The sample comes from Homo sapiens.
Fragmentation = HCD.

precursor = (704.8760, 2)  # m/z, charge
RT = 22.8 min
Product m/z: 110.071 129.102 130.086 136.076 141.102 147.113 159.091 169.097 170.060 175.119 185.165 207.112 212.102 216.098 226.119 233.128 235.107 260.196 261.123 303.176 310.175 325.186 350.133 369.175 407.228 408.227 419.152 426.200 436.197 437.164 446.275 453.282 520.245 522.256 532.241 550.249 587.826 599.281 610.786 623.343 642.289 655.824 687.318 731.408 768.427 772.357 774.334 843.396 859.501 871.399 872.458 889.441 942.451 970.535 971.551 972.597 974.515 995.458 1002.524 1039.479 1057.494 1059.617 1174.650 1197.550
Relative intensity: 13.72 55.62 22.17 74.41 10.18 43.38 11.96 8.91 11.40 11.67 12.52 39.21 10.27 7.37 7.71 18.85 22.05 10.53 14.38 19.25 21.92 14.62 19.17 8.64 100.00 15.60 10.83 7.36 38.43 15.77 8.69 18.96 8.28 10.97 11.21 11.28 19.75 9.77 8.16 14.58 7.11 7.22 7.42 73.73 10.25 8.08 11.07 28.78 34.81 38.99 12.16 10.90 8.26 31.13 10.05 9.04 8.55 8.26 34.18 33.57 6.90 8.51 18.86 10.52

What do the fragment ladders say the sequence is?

Neutral precursor mass: 1407.737 Da, from m/z 704.8760 at charge 2+.

y series, C-terminal residue first, counted from water plus a proton (19.018):
y1 147.113: +128.095 = K
y2 310.175: +163.062 = Y
y3 407.228: +97.053 = P
y? 731.408: +324.180 = unidentified residues
y? 859.501: +128.093 = K
y? 1059.617: +200.116 = a gap that may be L/I + S, or T + V (this step gives no order)
y? 1174.650: +115.033 = D
What is left from the last y ion to MH+: 234.09 = a gap that may be A + Y, or F + S, or H + P (this step gives no order)

Stepping through the b ions from the N-terminus, beginning from a proton (1.007):
b2 235.107: +234.100 = a gap that may be A + Y, or F + S, or H + P (this step gives no order)
b3 350.133: +115.026 = D
b4 437.164: +87.031 = S
b5 550.249: +113.085 = L/I
b? 889.441: +339.192 = unidentified residues
b? 1002.524: +113.083 = L/I
From the final b ion to the whole peptide (MH+ minus water): 388.21 = unidentified residues

Joining the ladders at b 889.441 and y 731.408: 211.10 = a gap that may be N + P (this step gives no order)

These singly charged ions give only part of the sequence: (234.100 Da)DSLK(211.10 Da)LPYK. L = Leu or Ile.

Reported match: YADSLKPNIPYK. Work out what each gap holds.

234.100 Da is YA, whose residues add up to 234.100.
211.10 Da is PN, whose residues add up to 211.096.
The peptide's calculated mass is 1407.740 Da.

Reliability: confident
Marked peaks:
y1-H2O	129.102
y1-NH3	130.086
immonium Y	136.076
y1	147.113
a2	207.112
int. PN	212.102
int. PY-CO	233.128
b2	235.107
int. PY	261.123
y2	310.175
int. PNI	325.186
b3	350.133
y3	407.228
b4-H2O	419.152
b4	437.164
int. LKPN	453.282
a5	522.256
b5-H2O	532.241
b5	550.249
y10++	587.826
y11++	623.343
y6	731.408
y7	859.501
b8	889.441
b9	1002.524
y9	1059.617
y10	1174.650